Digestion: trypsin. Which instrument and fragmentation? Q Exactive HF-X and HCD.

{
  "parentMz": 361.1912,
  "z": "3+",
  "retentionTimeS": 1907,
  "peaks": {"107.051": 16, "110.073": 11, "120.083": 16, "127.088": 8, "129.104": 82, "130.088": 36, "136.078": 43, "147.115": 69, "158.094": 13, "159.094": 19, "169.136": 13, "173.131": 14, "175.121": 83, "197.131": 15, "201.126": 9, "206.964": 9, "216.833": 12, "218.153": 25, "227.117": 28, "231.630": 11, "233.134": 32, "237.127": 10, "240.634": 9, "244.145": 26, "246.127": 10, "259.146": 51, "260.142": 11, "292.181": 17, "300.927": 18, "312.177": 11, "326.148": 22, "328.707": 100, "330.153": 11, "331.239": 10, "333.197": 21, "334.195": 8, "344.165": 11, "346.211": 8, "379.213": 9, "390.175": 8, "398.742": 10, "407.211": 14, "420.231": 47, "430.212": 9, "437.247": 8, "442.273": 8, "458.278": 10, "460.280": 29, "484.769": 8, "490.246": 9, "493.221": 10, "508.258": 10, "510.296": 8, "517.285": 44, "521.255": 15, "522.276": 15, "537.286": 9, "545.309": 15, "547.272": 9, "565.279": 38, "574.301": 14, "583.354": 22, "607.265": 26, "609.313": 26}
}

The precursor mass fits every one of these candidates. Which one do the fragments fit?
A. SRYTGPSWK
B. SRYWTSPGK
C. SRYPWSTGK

Select A (SRYTGPSWK). Matching b and y ions: 10 for A, 3 for B and 3 for C.

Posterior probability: 99%
What each peak is: 147.115 y1 +K; 333.197 y2 +W; 420.231 y3 +S; 517.285 y4 +P; 259.146 y4++; 574.301 y5 +G; 244.145 b2 +SR; 407.211 b3 +Y; 508.258 b4 +T; 565.279 b5 +G; 129.104 y1-H2O; 130.088 y1-NH3; 227.117 b2-NH3; 490.246 b4-H2O; 547.272 b5-H2O; 379.213 a3; 537.286 a5; 136.078 Imm-Y; 159.094 Imm-W